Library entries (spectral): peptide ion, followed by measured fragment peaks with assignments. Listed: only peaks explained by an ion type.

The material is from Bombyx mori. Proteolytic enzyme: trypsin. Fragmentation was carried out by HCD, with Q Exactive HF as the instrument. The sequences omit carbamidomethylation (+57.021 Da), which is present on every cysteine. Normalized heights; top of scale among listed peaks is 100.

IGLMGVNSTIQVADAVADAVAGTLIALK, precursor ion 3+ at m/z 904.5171
129.102 62 y1-H2O
130.087 36 y1-NH3
143.118 42 a2
147.113 80 y1
171.113 30 b2
228.135 27 internal-VAG
242.151 28 internal-AVA
258.109 45 internal-ADA
260.198 28 y2
284.197 27 b3
286.140 35 internal-VAD
298.213 31 internal-LIA
331.235 40 y3
571.330 26 b6
715.473 100 y7
786.512 76 y8
885.583 43 y9
956.619 25 y10
986.540 33 b10
1014.084 66 y21++
1071.648 52 y11
1114.595 51 b11
1142.681 70 y12
Confidence: 0.99

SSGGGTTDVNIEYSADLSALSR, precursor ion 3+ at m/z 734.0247
136.076 100 imm(Y)
159.076 12 internal-GT
175.071 9 b2
175.119 20 y1
200.139 10 internal-NI-CO
201.124 15 internal-LS
215.139 9 internal-IE-CO
228.134 8 internal-NI
229.118 9 internal-DL
243.134 14 internal-IE
251.103 10 internal-YS
262.151 13 y2
274.104 12 internal-SAD
375.236 9 y3
446.272 23 y4
533.306 52 y5
541.779 13 y10++
646.390 31 y6
663.258 11 b8
743.396 8 y7-H2O
761.414 50 y7
762.332 12 b9
832.450 55 y8
858.355 12 b10-H2O
876.367 25 b10
919.484 52 y9
989.457 20 b11
1082.549 51 y10
1118.495 27 b12
1193.583 8 y11-H2O
1211.588 25 y11
1554.651 9 b16
Confidence: 0.99

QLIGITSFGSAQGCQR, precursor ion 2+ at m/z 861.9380
120.081 35 imm(F)
175.119 21 y1
214.156 43 a2
224.140 15 b2-H2O
242.151 39 b2
338.208 13 b3-NH3
355.235 17 b3
395.229 17 b4-NH3
412.256 16 b4
520.231 15 y4
806.354 12 y7
852.932 44 p-H2O++
1010.450 31 y9
1097.483 54 y10
1198.530 100 y11
1311.614 16 y12
1368.637 69 y13
1481.721 30 y14
Confidence: 0.99

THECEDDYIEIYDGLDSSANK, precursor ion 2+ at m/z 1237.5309
129.103 60 y1-H2O
130.087 15 y1-NH3
136.076 36 imm(Y)
147.113 21 y1
239.115 100 b2
261.157 24 y2
332.194 14 y3
368.158 50 b3
419.226 17 y4
506.258 44 y5
528.191 35 b4
621.286 29 y6
772.259 19 b6
791.392 61 y8
887.286 43 b7
906.420 33 y9
1022.354 16 a8
1050.350 47 b8
1069.482 65 y10
1163.432 42 b9
1182.571 34 y11
1228.527 33 p-H2O++
1292.475 55 b10
1311.611 41 y12
1405.558 41 b11
1424.695 23 y13
1587.761 19 y14
1683.652 18 b13
Confidence: 0.99